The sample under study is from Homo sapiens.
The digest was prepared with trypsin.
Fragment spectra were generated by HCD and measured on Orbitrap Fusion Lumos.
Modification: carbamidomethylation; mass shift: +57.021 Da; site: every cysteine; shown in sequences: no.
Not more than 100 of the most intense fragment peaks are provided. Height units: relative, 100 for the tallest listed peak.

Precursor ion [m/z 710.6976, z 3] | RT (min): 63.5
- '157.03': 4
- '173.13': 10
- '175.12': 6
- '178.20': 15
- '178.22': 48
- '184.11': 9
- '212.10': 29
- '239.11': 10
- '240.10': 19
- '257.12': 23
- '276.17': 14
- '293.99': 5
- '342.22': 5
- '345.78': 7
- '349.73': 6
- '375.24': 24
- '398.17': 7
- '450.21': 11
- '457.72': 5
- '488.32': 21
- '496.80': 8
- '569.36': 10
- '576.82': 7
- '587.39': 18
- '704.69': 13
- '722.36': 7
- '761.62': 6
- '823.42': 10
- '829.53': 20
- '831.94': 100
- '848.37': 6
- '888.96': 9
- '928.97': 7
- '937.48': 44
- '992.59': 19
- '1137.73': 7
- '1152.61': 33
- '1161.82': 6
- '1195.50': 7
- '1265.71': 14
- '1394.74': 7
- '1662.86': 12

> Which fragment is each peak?
  831.94 y13 2+
  937.48 y15 2+
  1152.61 y8
  212.10 internal PN
  375.24 y3
  257.12 b2
  488.32 y4
  829.53 y6
  992.59 y7
  240.10 b2-NH3
  587.39 y5
  1265.71 y9
  276.17 y2
  704.69 precursor-H2O 3+
  1662.86 y13
  450.21 b4-H2O
  239.11 b2-H2O
  823.42 y13-NH3 2+
  184.11 internal PN-CO
  888.96 y14 2+
  496.80 y7 2+
  1394.74 y10
  398.17 internal PGNE
  576.82 y8 2+
  928.97 y15-NH3 2+
  175.12 y1
  342.22 internal K(+114.04)V

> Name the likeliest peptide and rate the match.
QQPNPGNELCYK(+114.04)VIVTR (near certain)

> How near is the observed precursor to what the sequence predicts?
Using the theoretical m/z of 710.6969, one obtains an error of +1.0 ppm.

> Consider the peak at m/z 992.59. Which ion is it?
That peak, m/z 992.59, is y7: the last 7 residues (YKVIVTR), charge 1+.

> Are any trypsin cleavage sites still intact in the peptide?
None.

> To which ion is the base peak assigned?
You are looking at y13 2+ at m/z 831.94, which corresponds to the last 13 residues (PGNELCYKVIVTR), charge 2+.